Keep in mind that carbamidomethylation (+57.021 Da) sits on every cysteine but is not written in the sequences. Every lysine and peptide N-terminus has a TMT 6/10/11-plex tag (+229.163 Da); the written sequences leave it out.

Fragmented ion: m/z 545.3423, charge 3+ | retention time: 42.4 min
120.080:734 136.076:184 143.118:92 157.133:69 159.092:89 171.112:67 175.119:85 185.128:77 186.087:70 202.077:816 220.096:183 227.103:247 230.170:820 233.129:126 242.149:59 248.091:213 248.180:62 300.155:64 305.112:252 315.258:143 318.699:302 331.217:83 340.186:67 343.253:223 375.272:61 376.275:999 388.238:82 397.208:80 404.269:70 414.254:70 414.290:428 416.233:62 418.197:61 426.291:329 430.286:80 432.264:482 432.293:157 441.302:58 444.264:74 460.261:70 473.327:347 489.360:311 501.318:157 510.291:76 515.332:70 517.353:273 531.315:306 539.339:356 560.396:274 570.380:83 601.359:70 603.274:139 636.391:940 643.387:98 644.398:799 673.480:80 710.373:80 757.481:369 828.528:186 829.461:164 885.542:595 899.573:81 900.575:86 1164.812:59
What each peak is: y1 +K at 376.28, y2 +Y at 539.34, y3 +P at 636.39, y3²⁺ at 318.70, b3 +MGL at 531.32, b4 +L at 644.40, b5 +L at 757.48, b6 +A at 828.53, b7 +G at 885.54, LAG internal at 242.15, imm Y at 136.08, tag ion at 230.17
Possible peptides:
1. MGLLLAGLPYK | 99%
Elemental formula: C72[13C]8H134N14[15N]2O17S; Matched intensity: 41%; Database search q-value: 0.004; Observed mass: 1633.005 Da; Stretches of unproven order: M1-L3

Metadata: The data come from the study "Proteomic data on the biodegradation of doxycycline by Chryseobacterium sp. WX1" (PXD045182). The sample was taken from Chryseobacterium sp. P567. Recorded for this sample: strain: WX1; material: cells; time: 24 h; medium: doxycycline degradation medium. Protease used: trypsin. The mass spectrometer used was Orbitrap Exploris 480, with HCD as the fragmentation method.